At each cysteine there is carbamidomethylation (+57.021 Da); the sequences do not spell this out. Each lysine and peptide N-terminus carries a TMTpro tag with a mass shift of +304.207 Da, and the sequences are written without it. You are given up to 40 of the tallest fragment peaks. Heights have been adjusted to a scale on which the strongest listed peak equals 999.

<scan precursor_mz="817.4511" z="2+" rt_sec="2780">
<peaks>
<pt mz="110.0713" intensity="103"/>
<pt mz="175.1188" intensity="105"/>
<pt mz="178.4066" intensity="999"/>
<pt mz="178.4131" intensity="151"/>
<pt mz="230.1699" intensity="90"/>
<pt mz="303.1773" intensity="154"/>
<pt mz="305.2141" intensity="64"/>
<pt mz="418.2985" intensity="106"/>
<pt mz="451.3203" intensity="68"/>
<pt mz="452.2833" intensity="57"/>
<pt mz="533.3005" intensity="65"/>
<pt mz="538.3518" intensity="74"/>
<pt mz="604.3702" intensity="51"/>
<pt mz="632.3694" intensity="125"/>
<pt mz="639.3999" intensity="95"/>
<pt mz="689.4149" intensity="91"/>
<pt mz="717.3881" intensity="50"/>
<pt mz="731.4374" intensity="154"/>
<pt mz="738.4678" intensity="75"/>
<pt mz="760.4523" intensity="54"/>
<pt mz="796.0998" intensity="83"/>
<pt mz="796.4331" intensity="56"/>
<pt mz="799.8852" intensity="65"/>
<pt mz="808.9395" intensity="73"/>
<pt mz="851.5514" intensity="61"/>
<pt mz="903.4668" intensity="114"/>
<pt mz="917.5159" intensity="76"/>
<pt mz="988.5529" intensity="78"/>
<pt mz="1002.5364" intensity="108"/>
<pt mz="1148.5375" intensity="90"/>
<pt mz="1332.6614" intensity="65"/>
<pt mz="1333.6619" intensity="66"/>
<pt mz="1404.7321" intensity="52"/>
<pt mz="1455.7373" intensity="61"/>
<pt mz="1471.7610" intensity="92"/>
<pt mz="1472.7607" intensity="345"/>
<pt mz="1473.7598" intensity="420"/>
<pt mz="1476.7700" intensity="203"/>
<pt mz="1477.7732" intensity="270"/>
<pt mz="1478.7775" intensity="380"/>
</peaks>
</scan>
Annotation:
175.12: y1
303.18: y2
717.39: y6
903.47: y7
1002.54: y8
533.30: b2
632.37: b3
731.44: b4
917.52: b5
988.55: b6
604.37: a3
808.94: parent-NH3(2+)
305.21: cleaved tag
Sequence: NNVVWALTEQR, almost certain, 99%
PTMs: only the fixed ones; Chemical formula: C66[13C]7H117N19[15N]2O21; Calculated mass: 1632.8908 Da; Mass error: -2.0 ppm; Bonds covered: 7 of 10; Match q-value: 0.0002; Protein's organism: Homo sapiens; Neutral mass: 1632.888 Da
Probable second peptide in the scan: LEQENDDLAHELVTSK (3+), giving y1 451.32, y2 538.35, y3 639.40, y4 738.47, y5 851.55, b7 1148.54, b9 1332.66

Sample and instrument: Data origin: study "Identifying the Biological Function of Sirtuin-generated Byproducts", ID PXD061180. Sample species: Homo sapiens. Conditions of this sample: strain: HCT116; material: cell lysate; extract: soluble fraction after 48-58 °C heat gradient; multiplexed treatments: water control, O-acetyl-ADP-ribose, ADP-ribose, nicotinamide, NAD, AMP (1 mM each). Enzyme used for proteolysis: trypsin. Acquisition: HCD on Orbitrap Fusion Lumos.